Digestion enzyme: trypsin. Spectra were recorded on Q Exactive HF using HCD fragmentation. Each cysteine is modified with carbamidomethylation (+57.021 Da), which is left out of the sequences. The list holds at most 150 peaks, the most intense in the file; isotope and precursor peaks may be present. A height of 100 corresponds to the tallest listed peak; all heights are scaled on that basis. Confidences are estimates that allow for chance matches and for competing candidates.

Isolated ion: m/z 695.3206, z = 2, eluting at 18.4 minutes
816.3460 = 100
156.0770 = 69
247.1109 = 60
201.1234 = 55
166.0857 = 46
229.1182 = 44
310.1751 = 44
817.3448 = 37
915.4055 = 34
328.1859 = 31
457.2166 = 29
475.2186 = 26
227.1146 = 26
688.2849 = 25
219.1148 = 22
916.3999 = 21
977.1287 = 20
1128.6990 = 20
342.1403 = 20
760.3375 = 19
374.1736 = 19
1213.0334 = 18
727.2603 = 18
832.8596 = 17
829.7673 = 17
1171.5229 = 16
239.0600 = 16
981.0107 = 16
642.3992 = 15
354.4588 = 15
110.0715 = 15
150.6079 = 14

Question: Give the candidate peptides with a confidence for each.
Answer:
- EVVM(+15.99)VGASTGTDAH	0.99

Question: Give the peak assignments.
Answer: 156.08: y1 +H; 227.11: y2 +A; 342.14: y3 +D; 688.28: y7; 816.35: y9 +GA; 915.41: y10 +V; 229.12: b2 +EV; 328.19: b3 +V; 475.22: b4 +M(+15.99); 310.18: b3-H2O; 457.22: b4-H2O; 201.12: a2; 219.11: int. VM(+15.99)-CO; 247.11: int. VM(+15.99); 110.07: immonium H; 817.34: y9 isotope

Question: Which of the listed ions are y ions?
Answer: y1, y2, y3, y7, y9 and y10.

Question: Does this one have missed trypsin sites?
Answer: Zero missed sites.

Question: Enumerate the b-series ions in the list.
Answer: b2, b3 and b4.

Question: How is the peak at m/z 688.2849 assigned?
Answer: m/z 688.2849, ion y7, the last 7 residues (STGTDAH), charge 1+.